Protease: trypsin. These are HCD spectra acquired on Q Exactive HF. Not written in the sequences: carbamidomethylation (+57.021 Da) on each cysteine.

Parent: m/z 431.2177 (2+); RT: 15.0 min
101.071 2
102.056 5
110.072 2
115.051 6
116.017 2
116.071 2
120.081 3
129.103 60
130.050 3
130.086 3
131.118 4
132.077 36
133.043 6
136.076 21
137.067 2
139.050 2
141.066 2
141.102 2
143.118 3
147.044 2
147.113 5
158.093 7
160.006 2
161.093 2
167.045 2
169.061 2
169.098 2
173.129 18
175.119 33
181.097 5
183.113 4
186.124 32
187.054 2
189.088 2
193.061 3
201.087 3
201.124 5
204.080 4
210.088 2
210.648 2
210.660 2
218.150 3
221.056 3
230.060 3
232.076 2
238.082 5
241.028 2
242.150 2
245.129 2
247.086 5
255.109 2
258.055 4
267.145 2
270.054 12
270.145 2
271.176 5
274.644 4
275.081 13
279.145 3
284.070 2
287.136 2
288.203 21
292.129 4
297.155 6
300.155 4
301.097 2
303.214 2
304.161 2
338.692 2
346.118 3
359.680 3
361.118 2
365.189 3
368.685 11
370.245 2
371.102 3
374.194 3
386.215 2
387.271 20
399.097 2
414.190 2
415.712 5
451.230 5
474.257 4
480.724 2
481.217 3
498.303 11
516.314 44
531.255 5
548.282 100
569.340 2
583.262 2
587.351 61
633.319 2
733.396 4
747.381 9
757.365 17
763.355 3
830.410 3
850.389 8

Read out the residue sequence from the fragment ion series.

Taking the precursor at m/z 431.2177 with its charge of 2+, we get a neutral mass of 860.421 Da.

y-ion ladder, read starting at the C-terminus, from H2O plus a proton (19.018):
y1 175.119: +156.101 = R
y2 288.203: +113.084 = L/I
y3 387.271: +99.068 = V
y4 516.314: +129.043 = E
y5 587.351: +71.037 = A
y6 747.381: +160.030 = C(+57.02)
Step from the last y ion to MH+: 114.05 = N

b ladder as read from the N-terminus, with a proton (1.007) as the base:
b2 275.081: +274.074 = a gap consistent with C(+57.02) + N
b3 346.118: +71.037 = A

So the match is NCAEVLR, and its mass works out to 860.417 Da. The mass differences alone cannot distinguish L from I.

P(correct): 0.99
Peak assignments: 175.12 = y1 +R; 288.20 = y2 +L; 387.27 = y3 +V; 516.31 = y4 +E; 587.35 = y5 +A; 747.38 = y6 +C; 374.19 = y6++; 275.08 = b2 +NC; 346.12 = b3 +A; 158.09 = y1-NH3; 271.18 = y2-NH3; 370.25 = y3-NH3; 498.30 = y4-H2O; 569.34 = y5-H2O; 365.19 = y6-H2O++; 258.06 = b2-NH3; 247.09 = a2; 300.16 = internal AEV; 361.12 = internal CAE; 102.06 = imm E; 133.04 = imm C(cam)